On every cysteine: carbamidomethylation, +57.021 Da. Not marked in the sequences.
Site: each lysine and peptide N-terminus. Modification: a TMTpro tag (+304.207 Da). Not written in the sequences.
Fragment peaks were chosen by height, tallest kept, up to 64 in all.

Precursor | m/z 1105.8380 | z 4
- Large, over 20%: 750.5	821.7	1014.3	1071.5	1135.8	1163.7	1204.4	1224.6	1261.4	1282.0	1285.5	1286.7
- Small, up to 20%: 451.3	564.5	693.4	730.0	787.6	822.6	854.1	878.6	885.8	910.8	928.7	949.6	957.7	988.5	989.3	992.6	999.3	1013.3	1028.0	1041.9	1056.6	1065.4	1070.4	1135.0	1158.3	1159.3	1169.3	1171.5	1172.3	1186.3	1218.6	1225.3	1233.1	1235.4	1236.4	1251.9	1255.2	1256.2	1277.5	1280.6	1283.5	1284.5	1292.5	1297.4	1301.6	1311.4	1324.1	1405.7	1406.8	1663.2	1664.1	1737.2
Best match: M[Oxidation]LVVLLQANRDPDAGIDEAQVEQDAQALFQAGELK
How sure: secure, 99%
Theoretical neutral mass: 4419.3241 Da; Cleavages seen: 14 of 34; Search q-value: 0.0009; Protein: Annexin A5 (ANXA5, P08758); Organism: Homo sapiens; Stretches of unproven order: L2-R10, P12-G15, E18-V21, E22-L28
Peak labels: 451.3 [y1], 564.5 [y2], 693.4 [y3], 730.0 [b10(2+)], 750.5 [y4], 787.6 [b11(2+)], 821.7 [y5], 822.6 [y5 13C], 949.6 [y6], 957.7 [b15(2+)], 1014.3 [b16(2+)], 1071.5 [b17(2+)], 1285.5 [b21(2+)], 1324.1 [y34(3+)], 1663.2 [b28(2+)]

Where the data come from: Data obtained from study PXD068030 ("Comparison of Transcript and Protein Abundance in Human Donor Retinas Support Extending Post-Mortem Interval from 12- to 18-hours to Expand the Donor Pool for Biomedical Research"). This sample is of Homo sapiens origin. Sample conditions: material: retina (macular punch inferior to fovea); mixed in multiplex: post-mortem interval 12 h and 18 h, 7 donors; fraction: high pH fraction 32% acetonitrile. Protein digestion was performed with trypsin. Which instrument and fragmentation? Orbitrap Eclipse and CID. Fragment m/z values are accurate only to about 0.5.